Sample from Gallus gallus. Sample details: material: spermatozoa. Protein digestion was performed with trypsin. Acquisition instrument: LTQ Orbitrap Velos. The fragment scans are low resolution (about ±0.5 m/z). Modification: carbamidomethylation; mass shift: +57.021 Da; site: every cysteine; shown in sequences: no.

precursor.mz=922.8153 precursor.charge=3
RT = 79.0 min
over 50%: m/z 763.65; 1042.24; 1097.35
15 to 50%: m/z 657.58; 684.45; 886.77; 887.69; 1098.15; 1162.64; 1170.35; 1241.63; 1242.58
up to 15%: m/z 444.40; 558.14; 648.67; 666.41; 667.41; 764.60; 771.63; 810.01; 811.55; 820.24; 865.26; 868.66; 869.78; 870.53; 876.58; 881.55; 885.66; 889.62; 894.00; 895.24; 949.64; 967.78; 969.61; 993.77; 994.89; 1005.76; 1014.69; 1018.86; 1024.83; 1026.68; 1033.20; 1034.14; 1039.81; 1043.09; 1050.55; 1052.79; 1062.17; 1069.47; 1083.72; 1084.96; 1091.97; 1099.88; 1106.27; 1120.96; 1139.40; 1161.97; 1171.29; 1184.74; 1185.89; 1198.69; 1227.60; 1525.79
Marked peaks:
444.40 → y4
771.63 → y7 +LVD
886.77 → y8 +D
1014.69 → y9 +K
1184.74 → y11 +GI
657.58 → y12++ +E
1525.79 → y14 +PD
763.65 → y14++
885.66 → y16++ +ED
993.77 → y18++ +SE
1042.24 → y19++ +P
1106.27 → y20++ +Q
1170.35 → y21++ +K
684.45 → b6
1241.63 → b11
648.67 → y12-H2O++
876.58 → y16-H2O++
1033.20 → y19-H2O++
1097.35 → y20-H2O++
811.55 → b15-H2O++
969.61 → a9
666.41 → b6-H2O or b18+++
1161.97 → b21++ or y21-NH3++
1185.89 → y11 M+1
1242.58 → b11 M+1
Suggested sequence: NSLLKQPSEEDPDEGIKDLVDIALK
Conf.: 0.99
Elemental formula: C120H200N30O44 | Calculated mass: 2765.4335 Da | Error: -3.4 ppm | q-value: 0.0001 | Protein: Calaxin (EFCAB1, A0A8V0XEJ2) | Residues: 153-177 | Measured neutral mass: 2765.424 Da | Residues the ladder does not order: N1-L4, S8-E9, E10-D11, P12-D13, G15-I16, L19-D21, I22-K25